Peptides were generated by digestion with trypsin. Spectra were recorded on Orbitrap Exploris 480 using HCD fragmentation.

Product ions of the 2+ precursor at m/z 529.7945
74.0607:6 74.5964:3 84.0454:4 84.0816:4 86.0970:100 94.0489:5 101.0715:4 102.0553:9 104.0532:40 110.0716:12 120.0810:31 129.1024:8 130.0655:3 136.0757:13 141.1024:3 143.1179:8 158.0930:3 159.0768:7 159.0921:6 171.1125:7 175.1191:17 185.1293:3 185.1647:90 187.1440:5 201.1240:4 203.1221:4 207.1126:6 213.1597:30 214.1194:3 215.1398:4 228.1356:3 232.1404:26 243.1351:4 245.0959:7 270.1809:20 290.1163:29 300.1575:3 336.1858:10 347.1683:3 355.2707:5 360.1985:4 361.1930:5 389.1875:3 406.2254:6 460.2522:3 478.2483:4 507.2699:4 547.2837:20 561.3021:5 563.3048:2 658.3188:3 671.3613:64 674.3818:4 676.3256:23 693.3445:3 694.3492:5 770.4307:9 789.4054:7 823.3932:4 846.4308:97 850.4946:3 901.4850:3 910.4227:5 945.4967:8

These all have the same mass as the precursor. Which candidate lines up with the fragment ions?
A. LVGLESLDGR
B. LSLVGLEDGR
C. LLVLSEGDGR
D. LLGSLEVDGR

A, that is, LVGLESLDGR. Matched b and y ions by option: 11 for A, 5 for B, 4 for C and 4 for D.

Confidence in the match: 0.99
Peak labels: {"immonium L/I": 86.10, "y8": 846.43, "a2": 185.16, "b2": 213.16, "y2": 232.14, "y6": 676.33, "b3": 270.18, "y5": 547.28, "y1": 175.12, "immonium E": 102.06, "GL-CO internal": 143.12, "y9": 945.50, "GL internal": 171.11, "y7": 789.41, "LE-CO internal": 215.14, "LE internal": 243.14, "immonium E-H2O": 84.05, "SL internal": 201.12, "y1-NH3": 158.09, "GLE internal": 300.16, "y3": 347.17, "y6-H2O": 658.32, "y4": 460.25}